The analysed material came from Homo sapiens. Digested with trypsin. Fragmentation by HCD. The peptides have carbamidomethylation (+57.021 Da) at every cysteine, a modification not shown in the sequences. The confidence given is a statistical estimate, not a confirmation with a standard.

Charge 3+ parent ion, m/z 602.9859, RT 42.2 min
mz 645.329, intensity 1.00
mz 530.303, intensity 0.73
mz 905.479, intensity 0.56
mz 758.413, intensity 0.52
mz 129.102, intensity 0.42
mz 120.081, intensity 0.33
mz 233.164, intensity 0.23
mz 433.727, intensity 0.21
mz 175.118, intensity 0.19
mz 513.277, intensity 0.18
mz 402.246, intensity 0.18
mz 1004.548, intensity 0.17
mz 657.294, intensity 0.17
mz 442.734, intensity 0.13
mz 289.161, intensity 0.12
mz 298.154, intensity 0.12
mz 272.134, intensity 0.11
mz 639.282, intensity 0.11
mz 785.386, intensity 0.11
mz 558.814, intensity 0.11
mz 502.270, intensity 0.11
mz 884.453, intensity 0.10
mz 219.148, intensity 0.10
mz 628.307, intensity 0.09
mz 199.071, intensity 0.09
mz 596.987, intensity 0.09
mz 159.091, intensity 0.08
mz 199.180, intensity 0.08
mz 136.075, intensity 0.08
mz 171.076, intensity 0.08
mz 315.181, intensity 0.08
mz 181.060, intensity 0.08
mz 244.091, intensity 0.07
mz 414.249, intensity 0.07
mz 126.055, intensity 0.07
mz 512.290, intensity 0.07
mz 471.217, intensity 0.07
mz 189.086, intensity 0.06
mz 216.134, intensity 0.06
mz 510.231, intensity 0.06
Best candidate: ESGSKWKVFIDQINR (secure, 99%)
Modifications: none; Formula: C81H127N23O24; Calculated monoisotopic mass: 1805.9424 Da; Explained intensity: 75%; Bonds covered: 8 of 14; Neutral mass: 1805.936 Da
Assignments: 175.118 -> y1+ | 289.161 -> y2+ | 402.246 -> y3+ | 530.303 -> y4+ | 645.329 -> y5+ | 758.413 -> y6+ | 905.479 -> y7+ | 1004.548 -> y8+ | 272.134 -> y2-NH3+ | 512.290 -> y4-H2O+ | 513.277 -> y4-NH3+ | 628.307 -> y5-NH3+ | 199.071 -> b2-H2O+ | 471.217 -> b5-H2O+ | 657.294 -> b6-H2O+ | 785.386 -> b7-H2O+ | 884.453 -> b8-H2O+ | 442.734 -> b8-H2O++ | 189.086 -> a2+ | 596.987 -> parent-H2O+++ | 216.134 -> SK internal | 244.091 -> DQ internal | 315.181 -> KW internal | 414.249 -> WKV internal | 120.081 -> Imm-F | 159.091 -> Imm-W